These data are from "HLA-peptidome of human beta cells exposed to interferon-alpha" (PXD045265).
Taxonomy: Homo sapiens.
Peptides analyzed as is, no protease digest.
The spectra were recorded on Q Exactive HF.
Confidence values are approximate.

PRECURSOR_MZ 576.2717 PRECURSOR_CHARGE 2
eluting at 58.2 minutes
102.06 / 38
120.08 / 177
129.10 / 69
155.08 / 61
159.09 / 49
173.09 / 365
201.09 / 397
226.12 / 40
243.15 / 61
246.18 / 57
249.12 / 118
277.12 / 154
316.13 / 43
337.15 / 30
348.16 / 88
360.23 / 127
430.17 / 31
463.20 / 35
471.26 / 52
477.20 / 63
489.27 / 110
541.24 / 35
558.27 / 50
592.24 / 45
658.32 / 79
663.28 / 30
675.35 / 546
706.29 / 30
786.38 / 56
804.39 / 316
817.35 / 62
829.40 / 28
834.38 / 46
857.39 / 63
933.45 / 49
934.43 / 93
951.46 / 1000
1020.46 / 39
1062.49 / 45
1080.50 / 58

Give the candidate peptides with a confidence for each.
#1 AEFEWENKV, 0.99

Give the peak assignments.
mz,ion
246.18,y(2)
360.23,y(3)
489.27,y(4)
675.35,y(5)
804.39,y(6)
951.46,y(7)
1080.50,y(8)
201.09,b(2)
348.16,b(3)
477.20,b(4)
663.28,b(5)
471.26,y(4)-H2O
658.32,y(5)-NH3
786.38,y(6)-H2O
933.45,y(7)-H2O
934.43,y(7)-NH3
1062.49,y(8)-H2O
173.09,a(2)
243.15,internal NK
249.12,internal EF-CO
277.12,internal EF
316.13,internal EW
430.17,internal WEN
463.20,internal FEW
558.27,internal WENK
592.24,internal EFEW
102.06,immonium E
120.08,immonium F
159.09,immonium W

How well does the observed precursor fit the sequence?
The error is -0.6 ppm, given a calculated m/z of 576.2720.